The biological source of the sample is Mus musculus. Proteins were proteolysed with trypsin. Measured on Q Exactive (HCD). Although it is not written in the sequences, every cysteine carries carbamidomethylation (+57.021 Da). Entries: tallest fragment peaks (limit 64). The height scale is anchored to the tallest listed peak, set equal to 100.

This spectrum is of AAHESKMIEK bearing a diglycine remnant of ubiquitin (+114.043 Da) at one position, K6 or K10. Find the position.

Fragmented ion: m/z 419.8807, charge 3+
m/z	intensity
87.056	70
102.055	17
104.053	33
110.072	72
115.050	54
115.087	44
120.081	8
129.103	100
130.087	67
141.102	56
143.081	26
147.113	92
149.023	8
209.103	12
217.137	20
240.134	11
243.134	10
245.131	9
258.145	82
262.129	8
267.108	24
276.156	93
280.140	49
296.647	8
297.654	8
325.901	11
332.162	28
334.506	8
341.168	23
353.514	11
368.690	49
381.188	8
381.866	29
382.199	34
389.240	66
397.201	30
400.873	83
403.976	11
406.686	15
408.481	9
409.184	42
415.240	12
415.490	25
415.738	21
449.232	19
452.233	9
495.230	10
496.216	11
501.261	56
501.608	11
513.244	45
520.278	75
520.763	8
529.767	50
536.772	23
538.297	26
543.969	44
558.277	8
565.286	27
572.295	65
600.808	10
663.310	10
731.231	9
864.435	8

Localized to K6: AAHESK(+114.04)MIEK. The site that agrees with y1 at 147.113, y2 at 276.156 and y4 at 520.278 is K6 and not K10.

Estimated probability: 0.99
Marked peaks:
m/z 147.11: y1
m/z 276.16: y2
m/z 389.24: y3
m/z 520.28: y4
m/z 558.28: y8++
m/z 143.08: b2
m/z 280.14: b3
m/z 409.18: b4
m/z 496.22: b5
m/z 129.10: y1-H2O
m/z 130.09: y1-NH3
m/z 258.15: y2-H2O
m/z 262.13: b3-H2O
m/z 115.09: a2
m/z 381.19: a4
m/z 102.06: imm(E)
m/z 104.05: imm(M)
m/z 110.07: imm(H)